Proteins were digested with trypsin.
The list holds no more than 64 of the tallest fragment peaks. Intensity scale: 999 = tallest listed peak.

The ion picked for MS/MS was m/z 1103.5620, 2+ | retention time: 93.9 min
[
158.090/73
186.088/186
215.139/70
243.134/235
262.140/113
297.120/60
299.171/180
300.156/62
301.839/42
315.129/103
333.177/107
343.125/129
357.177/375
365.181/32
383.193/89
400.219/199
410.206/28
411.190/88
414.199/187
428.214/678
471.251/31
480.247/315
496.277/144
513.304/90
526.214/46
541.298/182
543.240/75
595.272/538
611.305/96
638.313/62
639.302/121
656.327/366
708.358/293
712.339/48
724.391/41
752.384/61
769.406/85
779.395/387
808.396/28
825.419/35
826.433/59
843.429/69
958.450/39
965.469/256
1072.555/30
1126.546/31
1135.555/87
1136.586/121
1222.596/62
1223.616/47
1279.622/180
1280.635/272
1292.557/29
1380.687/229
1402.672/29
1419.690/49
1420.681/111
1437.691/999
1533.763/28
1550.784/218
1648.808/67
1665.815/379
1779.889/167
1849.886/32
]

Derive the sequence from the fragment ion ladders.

Converting the precursor at m/z 1103.5620 (2+) to neutral mass gives 2205.109 Da.

y series read C-terminus first; origin at water plus a proton (19.018):
y2 262.140: +243.122 = tentatively D + K, or R + S, order unknown
y3 333.177: +71.037 = A
y4 480.247: +147.070 = F
y5 595.272: +115.025 = D
y6 708.358: +113.086 = L/I
y7 779.395: +71.037 = A
y8 965.469: +186.074 = W
y(n) 1222.596: +257.127 = tentatively A + W, or E + K, order unknown
y(n) 1279.622: +57.026 = G
y(n) 1380.687: +101.065 = T
y(n) 1437.691: +57.004 = G
y(n) 1550.784: +113.093 = L/I
y(n) 1665.815: +115.031 = D
What remains between the final y ion and the whole peptide (MH+)? 540.30 = an unread stretch

b ions in order from the N-terminus, measured from a proton (1.007):
b2 243.134: +242.127 = tentatively E + L/I, or K + N, order unknown
b3 357.177: +114.043 = N
b4 428.214: +71.037 = A
b5 541.298: +113.084 = L/I
b6 656.327: +115.029 = D
b7 769.406: +113.079 = L/I
b8 826.433: +57.027 = G

Together the steps give {242.127}NALDLGTG{257.127}WALDFA{243.122}, with each open stretch written as its mass. Leu and Ile weigh the same, so both are written L.

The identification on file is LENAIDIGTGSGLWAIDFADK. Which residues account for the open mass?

The gap of 242.127 is LE, calculated 242.127.
The gap of 257.127 is SGL, calculated 257.138.
The gap of 243.122 is DK, calculated 243.122.
The peptide's calculated mass is 2205.095 Da.

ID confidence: probable, 90%
Peaks accounted for: NA internal 186.088; a2 215.139; b2 243.134; y2 262.140; ENA-H2O internal 297.120; NAI internal 299.171; AID internal 300.156; ENA internal 315.129; y3 333.177; b3 357.177; a4 400.219; b4-H2O 410.206; b4-NH3 411.190; NAID internal 414.199; b4 428.214; y4 480.247; a5 513.304; b5 541.298; y5 595.272; b6-H2O 638.313; b6-NH3 639.302; b6 656.327; y6 708.358; b7-NH3 752.384; b7 769.406; y7 779.395; b8 826.433; y8 965.469; y11 1222.596; b13-H2O 1223.616; y12 1279.622; y12 M+1 1280.635; y13 1380.687; y14-H2O 1419.690; y14-NH3 1420.681; y14 1437.691; y15-NH3 1533.763; y15 1550.784; y16 1665.815